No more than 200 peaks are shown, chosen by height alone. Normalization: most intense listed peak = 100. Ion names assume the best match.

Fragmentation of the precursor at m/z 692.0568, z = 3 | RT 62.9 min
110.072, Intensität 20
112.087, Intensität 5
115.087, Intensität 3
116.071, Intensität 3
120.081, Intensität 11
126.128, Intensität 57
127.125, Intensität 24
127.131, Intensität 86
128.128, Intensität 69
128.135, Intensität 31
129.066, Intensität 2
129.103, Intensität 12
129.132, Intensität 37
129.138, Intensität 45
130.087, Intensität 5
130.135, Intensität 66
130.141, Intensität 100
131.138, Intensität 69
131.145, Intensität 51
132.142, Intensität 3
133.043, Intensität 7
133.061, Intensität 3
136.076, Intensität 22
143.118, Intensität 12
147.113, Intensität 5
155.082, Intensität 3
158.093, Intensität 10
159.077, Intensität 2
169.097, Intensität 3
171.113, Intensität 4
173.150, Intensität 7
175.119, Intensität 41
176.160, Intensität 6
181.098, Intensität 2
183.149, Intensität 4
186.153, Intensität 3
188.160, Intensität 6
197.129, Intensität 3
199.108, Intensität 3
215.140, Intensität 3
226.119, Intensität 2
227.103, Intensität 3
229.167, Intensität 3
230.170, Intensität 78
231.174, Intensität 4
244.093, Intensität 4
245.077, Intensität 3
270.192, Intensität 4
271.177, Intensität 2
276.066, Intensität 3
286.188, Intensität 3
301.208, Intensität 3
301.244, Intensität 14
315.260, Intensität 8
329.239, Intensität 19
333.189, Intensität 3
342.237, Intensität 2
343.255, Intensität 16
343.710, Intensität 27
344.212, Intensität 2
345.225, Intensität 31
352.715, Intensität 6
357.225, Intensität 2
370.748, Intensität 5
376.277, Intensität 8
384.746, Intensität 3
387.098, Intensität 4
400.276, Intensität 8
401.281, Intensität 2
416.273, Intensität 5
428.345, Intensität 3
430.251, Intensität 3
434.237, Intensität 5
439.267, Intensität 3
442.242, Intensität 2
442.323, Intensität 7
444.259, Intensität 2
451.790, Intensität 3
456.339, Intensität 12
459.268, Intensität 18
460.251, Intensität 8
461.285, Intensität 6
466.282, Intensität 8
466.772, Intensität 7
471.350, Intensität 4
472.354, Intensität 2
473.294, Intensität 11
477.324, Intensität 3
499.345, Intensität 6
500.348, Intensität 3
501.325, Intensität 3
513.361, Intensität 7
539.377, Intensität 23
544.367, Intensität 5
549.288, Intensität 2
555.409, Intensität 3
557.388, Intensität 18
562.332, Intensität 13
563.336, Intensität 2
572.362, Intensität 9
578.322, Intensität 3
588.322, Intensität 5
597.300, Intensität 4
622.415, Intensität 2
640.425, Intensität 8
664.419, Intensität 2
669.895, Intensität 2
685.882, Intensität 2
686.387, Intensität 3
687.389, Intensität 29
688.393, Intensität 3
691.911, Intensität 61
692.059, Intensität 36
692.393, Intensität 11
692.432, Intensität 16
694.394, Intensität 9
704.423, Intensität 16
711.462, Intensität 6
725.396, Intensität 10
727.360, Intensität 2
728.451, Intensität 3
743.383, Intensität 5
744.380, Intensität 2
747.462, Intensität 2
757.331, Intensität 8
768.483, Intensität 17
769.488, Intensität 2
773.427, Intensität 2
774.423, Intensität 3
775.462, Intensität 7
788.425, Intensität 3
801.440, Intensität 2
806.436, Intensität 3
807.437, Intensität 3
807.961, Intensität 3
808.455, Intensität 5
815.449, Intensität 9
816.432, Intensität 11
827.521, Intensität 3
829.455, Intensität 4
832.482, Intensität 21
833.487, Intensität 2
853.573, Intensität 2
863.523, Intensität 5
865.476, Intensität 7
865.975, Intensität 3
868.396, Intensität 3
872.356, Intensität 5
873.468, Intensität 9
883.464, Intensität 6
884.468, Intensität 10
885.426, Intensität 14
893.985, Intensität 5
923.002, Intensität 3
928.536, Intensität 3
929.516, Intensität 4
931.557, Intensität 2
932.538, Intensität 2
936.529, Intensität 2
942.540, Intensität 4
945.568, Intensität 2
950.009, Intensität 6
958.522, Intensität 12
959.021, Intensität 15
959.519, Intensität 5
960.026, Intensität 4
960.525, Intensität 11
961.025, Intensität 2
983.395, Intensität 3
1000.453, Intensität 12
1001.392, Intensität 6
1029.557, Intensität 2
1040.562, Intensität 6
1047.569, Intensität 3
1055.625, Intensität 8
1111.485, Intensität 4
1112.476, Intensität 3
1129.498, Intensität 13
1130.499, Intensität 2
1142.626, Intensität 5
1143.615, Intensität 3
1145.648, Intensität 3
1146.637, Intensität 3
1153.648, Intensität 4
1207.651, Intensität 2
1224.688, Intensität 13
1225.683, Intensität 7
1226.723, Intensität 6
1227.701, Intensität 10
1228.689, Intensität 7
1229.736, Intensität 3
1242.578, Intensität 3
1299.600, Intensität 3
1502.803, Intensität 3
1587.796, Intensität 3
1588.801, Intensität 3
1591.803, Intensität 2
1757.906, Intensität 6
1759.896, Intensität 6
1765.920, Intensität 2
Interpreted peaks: [(175.119, "y1"), (345.225, "y3"), (460.251, "y4"), (932.538, "y6"), (466.772, "y6^2"), (1047.569, "y7"), (1146.637, "y8"), (694.394, "y10^2"), (1502.803, "y11"), (801.440, "y12^2"), (873.468, "y14^2"), (329.239, "b1"), (416.273, "b2"), (473.294, "b3"), (572.362, "b4"), (687.389, "b5"), (815.449, "b6"), (928.536, "b7"), (1142.626, "b9"), (807.961, "b11^2"), (865.476, "b12^2"), (893.985, "b13^2"), (158.093, "y1-17"), (270.192, "y2-18"), (271.177, "y2-17"), (442.242, "y4-18"), (1029.557, "y7-18"), (685.882, "y10-17^2"), (301.244, "a1"), (544.367, "a4"), (686.387, "parent-17^3"), (692.059, "parent^3"), (588.322, "int. DK[TMT6plex]D"), (112.087, "Imm-R-17"), (230.170, "whole tag"), (126.128, "tag reporter"), (127.125, "tag reporter"), (127.131, "tag reporter"), (128.128, "tag reporter"), (128.135, "tag reporter"), (129.132, "tag reporter"), (129.138, "tag reporter"), (130.135, "tag reporter"), (130.141, "tag reporter"), (131.138, "tag reporter"), (131.145, "tag reporter"), (132.142, "tag reporter M+1"), (231.174, "whole tag M+1"), (688.393, "b5 M+1"), (692.393, "parent^3 M+1"), (865.975, "b12^2 M+1")]
Peptide matches:
1. [TMT6plex]-VSGVDQIVDK[TMT6plex]DN[Deamidated]GIR, 0.90
2. [TMT6plex]-VSGVDQ[Deamidated]IVDK[TMT6plex]DNGIR, 0.05
Positional isomers that this scan does not fully resolve.
PTMs: a TMT 6/10/11-plex tag on the N-terminus, a TMT 6/10/11-plex tag on K10 and deamidation on N12
Chemical formula: C83[13C]8H154N22[15N]2O30
Calculated mass: 2073.1472 Da
Precursor error: +0.7 ppm
Explained intensity: 53%
Cleavages seen: 13 of 14
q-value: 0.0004
From protein: acetyl-CoA C-acyltransferase (Mtpbeta, O77466)
Protein's organism: Drosophila melanogaster
Order not shown by the fragments: K10-D11

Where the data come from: The specimen is from Drosophila melanogaster. Proteolytic enzyme: trypsin. Note that fragmentation was by HCD.